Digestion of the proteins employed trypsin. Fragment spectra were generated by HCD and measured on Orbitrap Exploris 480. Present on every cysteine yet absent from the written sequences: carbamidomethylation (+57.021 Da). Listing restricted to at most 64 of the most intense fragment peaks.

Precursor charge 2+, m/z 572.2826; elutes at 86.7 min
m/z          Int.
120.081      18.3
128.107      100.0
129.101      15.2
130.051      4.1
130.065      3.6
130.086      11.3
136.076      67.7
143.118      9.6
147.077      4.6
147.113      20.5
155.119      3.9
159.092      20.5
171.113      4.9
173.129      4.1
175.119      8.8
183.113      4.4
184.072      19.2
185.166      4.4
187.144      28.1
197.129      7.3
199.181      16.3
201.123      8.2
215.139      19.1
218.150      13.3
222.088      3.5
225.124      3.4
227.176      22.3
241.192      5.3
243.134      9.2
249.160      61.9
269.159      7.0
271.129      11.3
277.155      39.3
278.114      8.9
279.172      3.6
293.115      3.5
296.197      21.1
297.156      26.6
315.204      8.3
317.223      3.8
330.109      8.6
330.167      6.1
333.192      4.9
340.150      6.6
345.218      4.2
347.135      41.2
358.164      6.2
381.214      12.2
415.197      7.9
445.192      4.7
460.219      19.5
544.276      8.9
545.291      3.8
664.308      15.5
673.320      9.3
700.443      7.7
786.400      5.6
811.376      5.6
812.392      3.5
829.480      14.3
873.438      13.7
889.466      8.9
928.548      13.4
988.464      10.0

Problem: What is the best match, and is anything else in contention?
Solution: [Acetyl]-IDSLEYYAK
Estimated probability: 90%

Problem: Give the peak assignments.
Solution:
128.11: a1
129.10: y1-H2O
130.09: y1-NH3
136.08: imm Y
147.11: y1
201.12: y2-NH3
218.15: y2
243.13: a2
271.13: b2
330.17: a3
340.15: b3-H2O
358.16: b3
381.21: y3
445.19: internal-DSLE
544.28: y4
673.32: y5
786.40: y6
873.44: y7
988.46: y8